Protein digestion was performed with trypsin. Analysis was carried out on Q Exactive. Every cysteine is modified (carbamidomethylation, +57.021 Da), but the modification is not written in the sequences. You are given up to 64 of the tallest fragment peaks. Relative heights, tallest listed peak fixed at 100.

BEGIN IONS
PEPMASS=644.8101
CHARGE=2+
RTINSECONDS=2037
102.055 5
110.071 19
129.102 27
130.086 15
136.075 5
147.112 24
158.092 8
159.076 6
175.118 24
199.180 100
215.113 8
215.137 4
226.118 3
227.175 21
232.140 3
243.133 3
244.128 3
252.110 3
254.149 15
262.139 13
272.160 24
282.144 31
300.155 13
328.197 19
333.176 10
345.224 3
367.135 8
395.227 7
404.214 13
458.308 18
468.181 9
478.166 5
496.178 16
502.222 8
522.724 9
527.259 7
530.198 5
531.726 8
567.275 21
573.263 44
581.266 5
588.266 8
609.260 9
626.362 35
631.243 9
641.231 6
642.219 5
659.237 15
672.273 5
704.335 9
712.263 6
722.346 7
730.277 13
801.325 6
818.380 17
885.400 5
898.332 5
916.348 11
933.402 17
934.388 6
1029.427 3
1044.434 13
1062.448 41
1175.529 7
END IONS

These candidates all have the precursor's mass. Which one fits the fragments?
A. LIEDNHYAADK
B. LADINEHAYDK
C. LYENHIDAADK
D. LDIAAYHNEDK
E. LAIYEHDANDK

(A)
b and y ions matched: 15 for A, 5 for B, 7 for C, 4 for D and 4 for E.

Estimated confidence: 99%
Annotation:
E immonium	102.06
H immonium	110.07
y1-H2O	129.10
y1-NH3	130.09
Y immonium	136.08
y1	147.11
a2	199.18
int(IE-CO)	215.14
b2	227.18
int(IE)	243.13
y2-H2O	244.13
int(NH)	252.11
y2	262.14
y3	333.18
int(DNH)	367.14
y4	404.21
int(EDNH)	496.18
y9-H2O++	522.72
int(DNHY)	530.20
y9++	531.73
y5	567.28
y10++	588.27
y6	704.34
b6	722.35
y7	818.38
b7	885.40
y8	933.40
y9-H2O	1044.43
y9	1062.45
y10	1175.53